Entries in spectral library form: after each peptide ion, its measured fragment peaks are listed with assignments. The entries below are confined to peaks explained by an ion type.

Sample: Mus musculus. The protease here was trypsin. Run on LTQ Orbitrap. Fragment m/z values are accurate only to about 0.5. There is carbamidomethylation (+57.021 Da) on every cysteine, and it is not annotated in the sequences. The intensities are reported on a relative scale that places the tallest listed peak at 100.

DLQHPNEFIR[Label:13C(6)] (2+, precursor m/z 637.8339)
(201.24; 2) [a2]
(391.21; 2) [y6++]
(441.38; 5) [y3]
(450.84; 14) [y7-H2O++]
(459.87; 22) [y7++]
(466.30; 9) [a4]
(476.27; 2) [b4-H2O]
(494.25; 16) [b4]
(495.21; 2) [b4 M+1]
(515.12; 23) [y8-H2O++]
(570.32; 2) [y4]
(580.36; 18) [y9++]
(629.25; 40) [prec-H2O++]
(684.47; 2) [y5]
(781.54; 100) [y6]
(782.53; 16) [y6 M+1]
(834.52; 4) [b7]
(835.57; 1) [b7 M+1]
(918.49; 33) [y7]
(919.62; 7) [y7 M+1]
(1046.75; 2) [y8]
(1094.68; 5) [b9]
(1095.66; 1) [b9 M+1]
Confidence: 99%